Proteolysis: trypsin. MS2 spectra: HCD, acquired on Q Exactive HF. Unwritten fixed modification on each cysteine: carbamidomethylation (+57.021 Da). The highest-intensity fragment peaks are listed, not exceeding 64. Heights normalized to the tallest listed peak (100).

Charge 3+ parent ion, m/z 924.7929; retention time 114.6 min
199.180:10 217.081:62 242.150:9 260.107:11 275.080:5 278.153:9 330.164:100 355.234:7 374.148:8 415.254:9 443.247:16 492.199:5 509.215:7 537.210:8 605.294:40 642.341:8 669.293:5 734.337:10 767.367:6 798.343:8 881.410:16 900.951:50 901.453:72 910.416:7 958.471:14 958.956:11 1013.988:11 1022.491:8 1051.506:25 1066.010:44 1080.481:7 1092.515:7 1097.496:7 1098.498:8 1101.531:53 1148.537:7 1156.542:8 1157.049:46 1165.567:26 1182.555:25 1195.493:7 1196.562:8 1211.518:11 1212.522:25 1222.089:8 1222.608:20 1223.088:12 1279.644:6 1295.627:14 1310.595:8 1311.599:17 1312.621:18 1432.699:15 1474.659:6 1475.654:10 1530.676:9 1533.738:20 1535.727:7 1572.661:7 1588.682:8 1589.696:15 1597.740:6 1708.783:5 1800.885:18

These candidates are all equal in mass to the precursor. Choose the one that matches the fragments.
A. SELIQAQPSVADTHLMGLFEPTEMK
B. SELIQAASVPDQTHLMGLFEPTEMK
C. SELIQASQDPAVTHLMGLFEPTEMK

Selected: C, SELIQASQDPAVTHLMGLFEPTEMK.

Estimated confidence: secure
Peak identities: 217.081 = b2; 242.150 = int(IQ); 278.153 = y2; 330.164 = b3; 355.234 = int(LIQ); 415.254 = a4; 443.247 = b4; 605.294 = y5; 642.341 = b6; 734.337 = y6; 767.367 = y13++; 881.410 = y7; 900.951 = y16++; 901.453 = y16++ isotope; 958.471 = y17++; 1013.988 = y18-NH3++; 1022.491 = y18++; 1051.506 = y9; 1066.010 = y19++; 1092.515 = y20-H2O++; 1101.531 = y20++; 1156.542 = y21-H2O++; 1157.049 = y21-NH3++; 1165.567 = y21++; 1182.555 = y10; 1222.089 = y22++; 1222.608 = b12-NH3; 1295.627 = y11; 1432.699 = y12; 1533.738 = y13; 1800.885 = y16